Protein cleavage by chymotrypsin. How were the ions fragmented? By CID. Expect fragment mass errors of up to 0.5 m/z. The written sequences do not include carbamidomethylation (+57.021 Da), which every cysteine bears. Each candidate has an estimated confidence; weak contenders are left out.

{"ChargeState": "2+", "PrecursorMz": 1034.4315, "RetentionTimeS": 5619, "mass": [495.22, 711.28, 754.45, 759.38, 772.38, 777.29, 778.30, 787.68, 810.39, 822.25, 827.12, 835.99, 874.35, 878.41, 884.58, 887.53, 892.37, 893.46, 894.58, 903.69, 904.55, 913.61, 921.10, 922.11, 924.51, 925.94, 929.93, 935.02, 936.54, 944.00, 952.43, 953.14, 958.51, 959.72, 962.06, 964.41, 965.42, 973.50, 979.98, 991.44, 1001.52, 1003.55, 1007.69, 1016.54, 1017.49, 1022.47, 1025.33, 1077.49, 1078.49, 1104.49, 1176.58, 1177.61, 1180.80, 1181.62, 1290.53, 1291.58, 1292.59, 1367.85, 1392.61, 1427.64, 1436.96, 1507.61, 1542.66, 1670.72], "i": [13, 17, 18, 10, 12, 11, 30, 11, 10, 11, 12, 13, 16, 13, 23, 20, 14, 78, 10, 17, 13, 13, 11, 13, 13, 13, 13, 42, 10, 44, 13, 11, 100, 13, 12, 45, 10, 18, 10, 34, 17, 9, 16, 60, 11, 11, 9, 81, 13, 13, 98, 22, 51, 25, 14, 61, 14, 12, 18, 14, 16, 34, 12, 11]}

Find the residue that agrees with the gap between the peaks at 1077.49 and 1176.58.
The match is valine (V): gap 99.09, residue mass 99.07.

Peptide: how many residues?
It has 17 residues.

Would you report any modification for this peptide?
Yes. Reportable: cyclisation to pyroglutamate on the N-terminus.

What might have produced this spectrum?
[Gln->pyro-Glu]-QKGNDDHWIVDTDYDTY
P(correct): 99%

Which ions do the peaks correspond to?
mz,ion
754.45,b13^2
777.29,y6
778.30,b7
835.99,b14^2
874.35,y7-H2O
892.37,y7
893.46,b15^2
944.00,b16^2
964.41,b8
965.42,b8 M+1
991.44,y8
1025.33,precursor-H2O^2
1077.49,b9
1078.49,b9 M+1
1104.49,y9
1176.58,b10
1177.61,b10 M+1
1290.53,y10
1291.58,b11
1292.59,b11 M+1
1392.61,b12
1427.64,y11
1507.61,b13
1542.66,y12
1670.72,b14